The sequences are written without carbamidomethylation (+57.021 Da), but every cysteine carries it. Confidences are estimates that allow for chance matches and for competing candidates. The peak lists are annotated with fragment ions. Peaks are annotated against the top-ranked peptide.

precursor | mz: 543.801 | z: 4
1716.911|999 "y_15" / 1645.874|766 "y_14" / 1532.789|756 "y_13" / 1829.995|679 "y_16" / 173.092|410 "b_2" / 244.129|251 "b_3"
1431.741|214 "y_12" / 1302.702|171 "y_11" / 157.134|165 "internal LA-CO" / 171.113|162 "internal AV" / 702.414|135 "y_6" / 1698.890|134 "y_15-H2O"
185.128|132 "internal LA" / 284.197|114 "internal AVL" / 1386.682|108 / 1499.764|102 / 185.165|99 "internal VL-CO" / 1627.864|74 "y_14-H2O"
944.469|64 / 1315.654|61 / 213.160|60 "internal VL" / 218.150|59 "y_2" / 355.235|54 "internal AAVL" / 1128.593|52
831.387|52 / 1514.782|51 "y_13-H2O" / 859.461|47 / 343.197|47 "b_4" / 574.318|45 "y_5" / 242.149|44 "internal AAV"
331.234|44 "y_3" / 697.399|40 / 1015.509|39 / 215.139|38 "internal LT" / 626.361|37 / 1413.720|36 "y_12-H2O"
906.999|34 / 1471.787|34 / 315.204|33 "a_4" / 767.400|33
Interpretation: TAAVLALTEVRTEDKNELAK
How sure: confident, 99%
Explained intensity: 89%; Backbone bonds with an ion: 12 of 19; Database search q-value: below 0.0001; From protein: 60S ribosomal protein L8 (SMACR_03419, A0A8S8ZCL8); Protein positions: 197-216; Protein's organism: Sordaria macrospora; Observed mass: 2171.175 Da; Residues the ladder does not order: T1-A2, V10-D14, N16-E17, A19-K20

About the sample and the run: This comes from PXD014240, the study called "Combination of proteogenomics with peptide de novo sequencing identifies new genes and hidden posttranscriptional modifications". Organism of origin: Sordaria macrospora. The sample: strain: R19027 (wild type); genotype: wild type; genome: PRJNA391581; material: mycelium; time: 7 days; medium: BMM liquid medium; method: trypsin digestion, pH 8. The enzyme used for digestion was trypsin.